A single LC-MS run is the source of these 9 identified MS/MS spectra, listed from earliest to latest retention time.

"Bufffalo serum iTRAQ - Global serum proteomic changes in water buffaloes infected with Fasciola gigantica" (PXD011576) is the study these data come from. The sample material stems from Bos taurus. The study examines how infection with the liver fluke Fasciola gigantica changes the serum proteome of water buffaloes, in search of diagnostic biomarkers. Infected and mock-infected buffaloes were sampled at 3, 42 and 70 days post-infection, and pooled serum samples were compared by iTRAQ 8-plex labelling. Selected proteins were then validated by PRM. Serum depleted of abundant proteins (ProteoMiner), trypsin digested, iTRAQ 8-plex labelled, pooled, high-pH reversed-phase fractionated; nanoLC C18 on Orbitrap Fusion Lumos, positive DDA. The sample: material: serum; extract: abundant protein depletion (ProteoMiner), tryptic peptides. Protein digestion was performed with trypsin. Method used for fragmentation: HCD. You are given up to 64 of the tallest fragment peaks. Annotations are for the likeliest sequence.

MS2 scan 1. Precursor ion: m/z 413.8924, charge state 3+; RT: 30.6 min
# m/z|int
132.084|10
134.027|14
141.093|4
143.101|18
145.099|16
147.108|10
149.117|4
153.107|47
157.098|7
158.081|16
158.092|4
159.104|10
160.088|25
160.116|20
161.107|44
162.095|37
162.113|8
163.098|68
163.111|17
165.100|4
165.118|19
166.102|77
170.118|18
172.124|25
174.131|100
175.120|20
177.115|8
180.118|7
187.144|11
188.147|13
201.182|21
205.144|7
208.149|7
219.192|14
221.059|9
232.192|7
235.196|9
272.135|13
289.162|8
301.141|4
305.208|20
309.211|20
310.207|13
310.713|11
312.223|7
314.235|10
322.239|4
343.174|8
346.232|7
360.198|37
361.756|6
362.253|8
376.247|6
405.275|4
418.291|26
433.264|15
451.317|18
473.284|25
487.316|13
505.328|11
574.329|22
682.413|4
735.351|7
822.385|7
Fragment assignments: 175.12 y1 +R, 289.16 y2 +N, 360.20 y3 +A, 473.28 y4 +I, 574.33 y5 +T, 735.35 y6 +C[+58.0055], 822.39 y7 +S, 418.29 b1 +[+304.2054]-I, 505.33 b2 +S, 158.09 y1-17, 272.14 y2-17, 343.17 y3-17, 487.32 b2-18
Matches:
1) [+304.2054]-ISC[+58.0055]TIANR | fairly high, 90%
Species: Bos taurus

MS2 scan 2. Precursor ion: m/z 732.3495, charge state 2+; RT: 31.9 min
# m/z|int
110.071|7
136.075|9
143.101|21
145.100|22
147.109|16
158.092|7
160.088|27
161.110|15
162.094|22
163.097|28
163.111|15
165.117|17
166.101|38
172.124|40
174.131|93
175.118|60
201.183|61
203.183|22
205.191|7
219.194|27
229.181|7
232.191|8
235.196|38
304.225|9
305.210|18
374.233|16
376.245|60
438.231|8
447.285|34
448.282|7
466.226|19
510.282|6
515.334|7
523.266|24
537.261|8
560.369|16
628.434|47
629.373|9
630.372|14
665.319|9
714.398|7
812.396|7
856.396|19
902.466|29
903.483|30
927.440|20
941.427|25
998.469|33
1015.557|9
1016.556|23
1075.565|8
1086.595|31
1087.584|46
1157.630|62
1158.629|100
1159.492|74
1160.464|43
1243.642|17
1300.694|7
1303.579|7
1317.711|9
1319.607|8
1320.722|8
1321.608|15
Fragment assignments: 175.12 y1 +R, 523.27 y4 +YGQ, 856.40 y7 +GFE, 927.44 y8 +A, 998.47 y9 +A, 466.23 b1 +[+304.2054]-C[+58.0055], 537.26 b2 +A, 665.32 b4 +AG, 812.40 b5 +F, 941.43 b6 +E, 158.09 y1-17, 438.23 a1, 136.08 Y immonium, 305.21 whole tag
Matches:
1) [+304.2054]-C[+58.0055]AAGFEYGQR | fairly high, 90%
Species: Bos taurus
Probably mixed in: (itraq8)-AAISGENAGLVR [z=2] - 447.29 b2, 560.37 b3, 629.37 y6, 902.47 y9, 1015.56 y10, 1075.57 b9, 1086.60 y11

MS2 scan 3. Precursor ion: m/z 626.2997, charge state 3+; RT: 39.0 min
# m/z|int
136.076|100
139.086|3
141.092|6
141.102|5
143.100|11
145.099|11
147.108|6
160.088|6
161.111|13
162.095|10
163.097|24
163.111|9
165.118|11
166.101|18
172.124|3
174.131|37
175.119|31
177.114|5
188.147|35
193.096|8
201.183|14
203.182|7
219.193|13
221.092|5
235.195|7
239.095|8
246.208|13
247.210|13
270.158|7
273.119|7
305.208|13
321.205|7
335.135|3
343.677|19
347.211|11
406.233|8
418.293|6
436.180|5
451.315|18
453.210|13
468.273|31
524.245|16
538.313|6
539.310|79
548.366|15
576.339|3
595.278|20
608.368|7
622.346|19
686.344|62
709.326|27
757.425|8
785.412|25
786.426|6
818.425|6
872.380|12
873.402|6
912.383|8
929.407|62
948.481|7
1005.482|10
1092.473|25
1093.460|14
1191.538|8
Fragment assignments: 175.12 y1 +R, 453.21 y3 +YD, 524.25 y4 +A, 595.28 y5 +A, 709.33 y6 +N, 872.38 y7 +Y, 929.41 y8 +G, 1092.47 y9 +Y, 1191.54 y10 +V, 468.27 b1 +(itraq8)-Y, 539.31 b2 +A, 686.34 b3 +M(ox), 785.41 b4 +V, 948.48 b5 +Y, 1005.48 b6 +G, 273.12 y2-17, 436.18 y3-17, 912.38 y8-17, 622.35 b3-64, 193.10 YG-28 internal, 221.09 YG internal, 335.14 GYN internal, 136.08 Y immonium
Matches:
1) (itraq8)-YAM(ox)VYGYNAAYDR | high, 99%
Monoisotopic mass: 1875.8768 Da | Species: Bos taurus

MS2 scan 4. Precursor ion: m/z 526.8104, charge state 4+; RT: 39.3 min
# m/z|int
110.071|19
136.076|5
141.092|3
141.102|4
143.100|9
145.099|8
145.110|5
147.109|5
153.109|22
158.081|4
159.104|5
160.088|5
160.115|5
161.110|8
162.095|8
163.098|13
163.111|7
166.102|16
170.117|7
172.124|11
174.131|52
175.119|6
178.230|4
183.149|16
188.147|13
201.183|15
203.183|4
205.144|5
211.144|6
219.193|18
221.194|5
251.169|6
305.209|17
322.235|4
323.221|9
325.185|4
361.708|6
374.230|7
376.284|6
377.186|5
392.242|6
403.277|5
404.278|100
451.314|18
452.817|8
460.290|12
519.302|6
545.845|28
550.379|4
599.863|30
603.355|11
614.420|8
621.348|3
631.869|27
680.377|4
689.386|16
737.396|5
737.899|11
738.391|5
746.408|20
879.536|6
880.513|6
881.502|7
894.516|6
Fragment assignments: 175.12 y1 +R, 452.82 y5^2, 545.85 y7^2 +GE, 404.28 b1 +(itraq8)-V, 614.42 b3 +PI, 680.38 y10-17^2, 737.40 y11-17^2, 376.28 a1, 325.19 PIN internal
Matches:
1) (itraq8)-VPINDGNGEAILK(itraq8)R | fairly high, 90%
Monoisotopic mass: 2103.2262 Da | Species: Bos taurus

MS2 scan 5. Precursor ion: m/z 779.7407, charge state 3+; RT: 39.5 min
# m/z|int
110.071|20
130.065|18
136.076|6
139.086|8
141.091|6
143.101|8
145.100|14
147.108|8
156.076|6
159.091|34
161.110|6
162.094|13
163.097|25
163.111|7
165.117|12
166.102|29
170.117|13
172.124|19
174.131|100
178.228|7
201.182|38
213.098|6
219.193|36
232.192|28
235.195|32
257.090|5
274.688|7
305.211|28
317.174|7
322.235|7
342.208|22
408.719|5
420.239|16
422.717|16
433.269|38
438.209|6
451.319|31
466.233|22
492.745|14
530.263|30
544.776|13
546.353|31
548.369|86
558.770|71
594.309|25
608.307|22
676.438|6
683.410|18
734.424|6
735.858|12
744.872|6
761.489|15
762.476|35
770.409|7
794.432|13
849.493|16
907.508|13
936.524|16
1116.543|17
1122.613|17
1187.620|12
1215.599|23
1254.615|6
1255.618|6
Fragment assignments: 451.32 y1 +K[+304.2054], 548.37 y2 +P, 274.69 y2^2, 849.49 y5 +AET, 936.52 y6 +S, 1122.61 y7 +W, 433.27 b1 +[+304.2054]-Q, 546.35 b2 +I, 683.41 b3 +H, 342.21 b3^2, 422.72 b4^2 +C[+58.0055], 466.23 b5^2 +S, 530.26 b7^2 +AG, 1116.54 b8 +G, 558.77 b8^2, 1215.60 b9 +V, 608.31 b9^2, 744.87 b11^2 +WS, 492.75 b6-18^2, 735.86 b11-18^2, 110.07 H immonium, 159.09 W immonium, 305.21 whole tag
Matches:
1) [+304.2054]-QIHC[+58.0055]SAGGVWSAETPK[+304.2054] | fairly high, 90%
Species: Bos taurus

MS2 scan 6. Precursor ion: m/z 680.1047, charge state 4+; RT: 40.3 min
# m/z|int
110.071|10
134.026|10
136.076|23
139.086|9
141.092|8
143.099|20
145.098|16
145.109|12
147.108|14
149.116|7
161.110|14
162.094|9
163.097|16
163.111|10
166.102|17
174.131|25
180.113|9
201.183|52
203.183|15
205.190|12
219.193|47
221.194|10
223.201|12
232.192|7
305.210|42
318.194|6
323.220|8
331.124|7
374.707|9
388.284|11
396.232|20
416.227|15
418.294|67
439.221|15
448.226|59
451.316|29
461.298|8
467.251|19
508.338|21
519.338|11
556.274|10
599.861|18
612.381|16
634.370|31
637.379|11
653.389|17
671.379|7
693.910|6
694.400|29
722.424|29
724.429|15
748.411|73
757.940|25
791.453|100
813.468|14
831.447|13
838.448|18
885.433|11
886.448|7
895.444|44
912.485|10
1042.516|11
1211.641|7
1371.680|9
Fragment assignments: 451.32 y1 +K[+304.2054], 508.34 y2 +G, 637.38 y3 +E, 694.40 y4 +G, 791.45 y5 +P, 396.23 y5^2, 612.38 y6^2 +K[+304.2054], 693.91 y7^2 +Y, 722.42 y8^2 +G, 757.94 y9^2 +A, 838.45 y10^2 +C[+58.0055], 418.29 b1 +[+304.2054]-I, 519.34 b2 +T, 634.37 b3 +D, 748.41 b4 +N, 895.44 b5 +M[+15.9949], 1042.52 b6 +F, 831.45 b5-64, 331.12 TDN internal, 653.39 GYK[+304.2054] internal, 724.43 AGYK[+304.2054] internal, 136.08 Y immonium, 305.21 whole tag
Matches:
1) [+304.2054]-ITDNM[+15.9949]FC[+58.0055]AGYK[+304.2054]PGEGK[+304.2054] | fairly high, 90%
Species: Bos taurus

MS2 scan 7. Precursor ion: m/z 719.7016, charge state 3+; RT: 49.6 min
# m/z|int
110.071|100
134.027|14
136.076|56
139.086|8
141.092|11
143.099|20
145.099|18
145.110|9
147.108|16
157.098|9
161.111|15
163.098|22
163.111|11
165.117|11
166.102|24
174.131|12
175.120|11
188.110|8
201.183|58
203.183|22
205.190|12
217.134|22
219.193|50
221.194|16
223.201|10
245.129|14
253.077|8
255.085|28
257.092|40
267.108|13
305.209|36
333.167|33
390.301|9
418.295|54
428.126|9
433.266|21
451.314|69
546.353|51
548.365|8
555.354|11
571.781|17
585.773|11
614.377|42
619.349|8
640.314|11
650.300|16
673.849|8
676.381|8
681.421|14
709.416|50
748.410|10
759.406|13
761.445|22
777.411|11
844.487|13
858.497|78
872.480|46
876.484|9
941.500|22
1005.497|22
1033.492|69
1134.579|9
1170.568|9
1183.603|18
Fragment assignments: 451.31 y1 +K[+304.2054], 614.38 y2 +Y, 761.45 y3 +F, 858.50 y4 +P, 418.30 b1 +[+304.2054]-I, 546.35 b2 +Q, 709.42 b3 +Y, 872.48 b4 +Y, 1033.49 b5 +C[+58.0055], 585.77 b6^2 +H, 650.30 b7^2 +E, 390.30 a1, 681.42 a3, 844.49 a4, 1005.50 a5, 217.13 PF-28 internal, 245.13 PF internal, 267.11 HE internal, 110.07 H immonium, 136.08 Y immonium, 305.21 whole tag
Matches:
1) [+304.2054]-IQYYC[+58.0055]HEPFYK[+304.2054] | fairly high, 90%
Species: Bos taurus

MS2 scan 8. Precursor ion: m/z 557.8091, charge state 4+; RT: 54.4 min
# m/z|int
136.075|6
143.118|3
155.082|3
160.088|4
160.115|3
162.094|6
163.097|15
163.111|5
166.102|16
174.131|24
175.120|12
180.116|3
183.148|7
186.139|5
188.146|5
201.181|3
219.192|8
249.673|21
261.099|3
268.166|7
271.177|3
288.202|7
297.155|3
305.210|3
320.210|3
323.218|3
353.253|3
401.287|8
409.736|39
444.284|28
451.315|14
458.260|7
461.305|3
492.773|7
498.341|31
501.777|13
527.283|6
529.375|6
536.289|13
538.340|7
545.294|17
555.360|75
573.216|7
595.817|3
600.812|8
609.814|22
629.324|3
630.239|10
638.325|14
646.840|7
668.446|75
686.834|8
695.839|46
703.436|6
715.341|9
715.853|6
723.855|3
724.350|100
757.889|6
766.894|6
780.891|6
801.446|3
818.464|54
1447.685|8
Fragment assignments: 175.12 y1 +R, 288.20 y2 +I, 401.29 y3 +I, 498.34 y4 +P, 249.67 y4^2, 555.36 y5 +G, 668.45 y6 +L, 703.44 b3 +(itraq8)-RLE, 818.46 b4 +D, 409.74 b4^2, 458.26 b5^2 +P, 501.78 b6^2 +S, 545.29 b7^2 +S, 609.81 b8^2 +E, 638.33 b9^2 +G, 695.84 b10^2 +D, 1447.69 b11 +G, 724.35 b11^2, 780.89 b12^2 +I, 271.18 y2-17, 801.45 b4-17, 492.77 b6-18^2, 536.29 b7-18^2, 600.81 b8-18^2, 629.32 b9-18^2, 686.83 b10-18^2, 715.34 b11-18^2, 155.08 GP internal, 268.17 LGP internal, 573.22 PSSEGD internal, 305.21 whole tag
Matches:
1) (itraq8)-RLEDPSSEGDGILGPIIR | high, 99%
Monoisotopic mass: 2227.2115 Da | Species: Bos taurus

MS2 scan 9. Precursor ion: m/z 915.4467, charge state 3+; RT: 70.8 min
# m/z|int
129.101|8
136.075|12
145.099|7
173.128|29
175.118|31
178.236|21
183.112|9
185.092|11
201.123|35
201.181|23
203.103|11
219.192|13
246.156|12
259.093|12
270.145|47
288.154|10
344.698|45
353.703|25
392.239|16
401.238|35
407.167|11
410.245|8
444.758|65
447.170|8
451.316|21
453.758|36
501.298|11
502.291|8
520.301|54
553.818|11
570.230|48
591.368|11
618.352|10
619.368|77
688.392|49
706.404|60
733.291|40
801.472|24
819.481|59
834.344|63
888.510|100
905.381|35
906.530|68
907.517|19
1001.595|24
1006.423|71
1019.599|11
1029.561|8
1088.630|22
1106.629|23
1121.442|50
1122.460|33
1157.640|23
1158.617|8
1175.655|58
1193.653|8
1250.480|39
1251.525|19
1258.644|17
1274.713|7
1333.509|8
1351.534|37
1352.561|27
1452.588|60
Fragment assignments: 175.12 y1 +R, 246.16 y2 +A, 407.17 y3 +C[+58.0055], 570.23 y4 +Y, 733.29 y5 +Y, 834.34 y6 +T, 905.38 y7 +A, 1006.42 y8 +T, 1121.44 y9 +D, 1250.48 y10 +E, 1351.53 y11 +T, 1452.59 y12 +T, 392.24 b1 +[+304.2054]-S, 520.30 b2 +Q, 619.37 b3 +V, 706.40 b4 +S, 819.48 b5 +L, 1019.60 b7 +SL, 1106.63 b8 +S, 1193.65 b9 +S, 1333.51 y11-18, 502.29 b2-18, 688.39 b4-18, 801.47 b5-18, 888.51 b6-18, 1001.60 b7-18, 1088.63 b8-18, 1175.66 b9-18, 1274.71 b10-18, 591.37 a3, 173.13 SL-28 internal, 183.11 SL-18 internal, 185.09 TT-18 internal, 201.12 SL internal, 203.10 TT internal, 270.15 SLS-18 internal, 288.15 SLS internal, 401.24 SLSL internal, 447.17 TTED internal, 136.08 Y immonium
Matches:
1) [+304.2054]-SQVSLSLSSVTTEDTATYYC[+58.0055]AR | fairly high, 90%
Species: Bos taurus